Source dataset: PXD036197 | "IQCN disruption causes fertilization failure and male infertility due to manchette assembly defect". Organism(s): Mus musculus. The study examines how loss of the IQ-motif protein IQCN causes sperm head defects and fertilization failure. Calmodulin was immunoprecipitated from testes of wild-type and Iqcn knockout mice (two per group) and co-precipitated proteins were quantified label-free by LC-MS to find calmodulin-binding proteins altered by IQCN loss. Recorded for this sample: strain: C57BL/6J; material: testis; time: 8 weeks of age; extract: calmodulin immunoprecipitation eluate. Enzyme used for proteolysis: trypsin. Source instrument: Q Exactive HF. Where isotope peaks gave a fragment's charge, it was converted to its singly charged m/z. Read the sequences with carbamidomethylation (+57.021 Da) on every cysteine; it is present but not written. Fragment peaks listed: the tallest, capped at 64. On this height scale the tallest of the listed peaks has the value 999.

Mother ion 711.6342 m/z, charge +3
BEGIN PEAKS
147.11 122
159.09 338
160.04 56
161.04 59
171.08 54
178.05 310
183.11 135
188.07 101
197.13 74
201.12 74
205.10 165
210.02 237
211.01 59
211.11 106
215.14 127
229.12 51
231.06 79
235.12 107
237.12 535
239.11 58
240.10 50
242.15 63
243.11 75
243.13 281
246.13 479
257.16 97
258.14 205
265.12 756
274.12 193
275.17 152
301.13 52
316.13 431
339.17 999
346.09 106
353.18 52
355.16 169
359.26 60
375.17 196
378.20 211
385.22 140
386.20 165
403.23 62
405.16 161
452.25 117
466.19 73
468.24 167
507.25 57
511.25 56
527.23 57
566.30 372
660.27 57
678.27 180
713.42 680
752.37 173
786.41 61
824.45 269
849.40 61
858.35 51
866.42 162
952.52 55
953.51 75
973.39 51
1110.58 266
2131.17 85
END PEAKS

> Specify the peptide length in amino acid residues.
17 residues.

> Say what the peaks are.
147.11: y1; 275.17: y2; 403.23: y3; 566.30: y4; 752.37: y5; 866.42: y6; 274.12: b2; 375.17: b3; 678.27: b6; 257.16: y2-H2O; 258.14: y2-NH3; 385.22: y3-H2O; 386.20: y3-NH3; 849.40: y6-NH3; 660.27: b6-H2O; 246.13: a2; 346.09: internal DDD; 159.09: imm(W)

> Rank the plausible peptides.
1. CITSTDIDDDMNWYQQK (secure, 99%)

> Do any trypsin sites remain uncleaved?
None present.

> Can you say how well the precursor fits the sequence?
Error in ppm: -0.9 (calculated m/z 711.6348).